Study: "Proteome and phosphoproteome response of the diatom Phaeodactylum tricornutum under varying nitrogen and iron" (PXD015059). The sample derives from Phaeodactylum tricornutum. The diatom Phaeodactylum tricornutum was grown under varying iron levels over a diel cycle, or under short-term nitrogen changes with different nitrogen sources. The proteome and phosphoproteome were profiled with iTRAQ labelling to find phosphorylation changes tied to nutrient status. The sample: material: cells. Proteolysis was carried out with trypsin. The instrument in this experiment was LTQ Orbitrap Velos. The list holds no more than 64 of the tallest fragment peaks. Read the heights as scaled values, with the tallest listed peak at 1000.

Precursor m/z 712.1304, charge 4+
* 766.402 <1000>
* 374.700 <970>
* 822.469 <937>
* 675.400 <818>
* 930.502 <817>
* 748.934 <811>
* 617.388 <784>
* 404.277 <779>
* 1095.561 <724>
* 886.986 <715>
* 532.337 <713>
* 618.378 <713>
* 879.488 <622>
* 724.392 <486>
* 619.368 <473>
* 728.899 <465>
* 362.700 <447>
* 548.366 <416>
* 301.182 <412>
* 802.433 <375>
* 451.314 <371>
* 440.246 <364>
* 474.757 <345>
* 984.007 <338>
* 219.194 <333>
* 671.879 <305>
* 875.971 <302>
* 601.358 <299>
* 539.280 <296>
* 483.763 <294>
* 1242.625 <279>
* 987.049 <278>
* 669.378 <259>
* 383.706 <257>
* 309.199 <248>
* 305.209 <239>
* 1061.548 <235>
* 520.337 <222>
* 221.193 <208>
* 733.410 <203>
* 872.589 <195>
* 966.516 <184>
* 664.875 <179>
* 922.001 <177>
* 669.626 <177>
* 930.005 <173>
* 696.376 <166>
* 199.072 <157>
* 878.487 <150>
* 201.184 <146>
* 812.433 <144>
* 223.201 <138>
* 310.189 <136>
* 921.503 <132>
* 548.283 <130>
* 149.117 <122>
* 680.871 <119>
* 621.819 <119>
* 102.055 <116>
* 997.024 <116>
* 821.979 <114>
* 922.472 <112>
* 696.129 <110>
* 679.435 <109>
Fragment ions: 451.314: y1 | 724.392: y3 | 362.700: y3 2+ | 671.879: y6 2+ | 728.899: y7 2+ | 802.433: y8 2+ | 875.971: y9 2+ | 984.007: y11 2+ | 404.277: b1 | 532.337: b2 | 619.368: b3 | 766.402: b4 | 879.488: b5 | 966.516: b6 | 1095.561: b7 | 1242.625: b8 | 997.024: b12 2+ | 1061.548: b13 2+ | 601.358: b3-H2O | 696.129: precursor-CH4SO 4+ | 733.410: int. NGK[+304.2054]E | 102.055: E immonium | 305.209: cleaved tag | 696.376: precursor-CH4SO 4+ isotope
Best hit: [+304.2054]-VQSM[+15.9949]LSEFFNGK[+304.2054]EP[+15.9949]C[+57.0215]K[+304.2054]
Certainty: 0.90
Monoisotopic mass: 2844.4918 Da
Explained intensity: 41%
Bonds covered: 13 of 15
Protein match: Protein heat shock protein Hsp70 (HSP70A, B7FQ84)
Residues: 347-362